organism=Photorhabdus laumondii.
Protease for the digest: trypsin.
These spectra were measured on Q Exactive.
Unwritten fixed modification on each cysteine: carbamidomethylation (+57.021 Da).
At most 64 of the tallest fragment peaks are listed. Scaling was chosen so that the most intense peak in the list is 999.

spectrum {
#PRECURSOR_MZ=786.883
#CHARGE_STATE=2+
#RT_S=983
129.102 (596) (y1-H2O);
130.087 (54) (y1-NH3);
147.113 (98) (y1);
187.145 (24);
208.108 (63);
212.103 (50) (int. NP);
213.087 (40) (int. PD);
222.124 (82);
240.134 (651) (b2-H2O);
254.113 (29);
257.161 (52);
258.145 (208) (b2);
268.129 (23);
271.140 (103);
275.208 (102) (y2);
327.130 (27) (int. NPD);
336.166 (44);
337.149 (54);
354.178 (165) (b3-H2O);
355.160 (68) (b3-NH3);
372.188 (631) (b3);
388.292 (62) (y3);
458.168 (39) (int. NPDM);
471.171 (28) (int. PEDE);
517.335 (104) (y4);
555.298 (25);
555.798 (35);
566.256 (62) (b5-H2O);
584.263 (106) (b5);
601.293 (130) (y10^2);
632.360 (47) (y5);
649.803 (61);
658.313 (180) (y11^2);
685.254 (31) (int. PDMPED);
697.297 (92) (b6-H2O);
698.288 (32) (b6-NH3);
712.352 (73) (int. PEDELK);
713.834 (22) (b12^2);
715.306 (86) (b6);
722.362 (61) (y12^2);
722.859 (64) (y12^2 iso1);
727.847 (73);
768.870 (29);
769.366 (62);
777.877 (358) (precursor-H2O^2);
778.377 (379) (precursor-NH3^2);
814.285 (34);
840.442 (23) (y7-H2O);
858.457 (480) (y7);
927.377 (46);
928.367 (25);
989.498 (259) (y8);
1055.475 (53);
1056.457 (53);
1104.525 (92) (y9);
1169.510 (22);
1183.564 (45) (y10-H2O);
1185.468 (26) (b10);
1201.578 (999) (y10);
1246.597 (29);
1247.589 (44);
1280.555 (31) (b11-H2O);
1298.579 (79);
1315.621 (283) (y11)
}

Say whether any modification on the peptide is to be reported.
No, there is none to report.

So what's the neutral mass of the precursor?
Neutral mass: 1571.751 Da; formula: (m/z − 1.00728) × 2.

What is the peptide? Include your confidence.
EKNPDMPEDELKK [confident]

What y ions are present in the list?
y1, y2, y3, y4, y5, y7, y8, y9, y10, y11 and y12.

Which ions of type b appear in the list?
b2, b3, b5, b6, b10 and b12.

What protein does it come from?
Arginine--tRNA ligase (argS, Q7N565), residues 407 to 419.

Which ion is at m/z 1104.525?
It is y9 at m/z 1104.525: the last 9 residues (DMPEDELKK), charge 1+.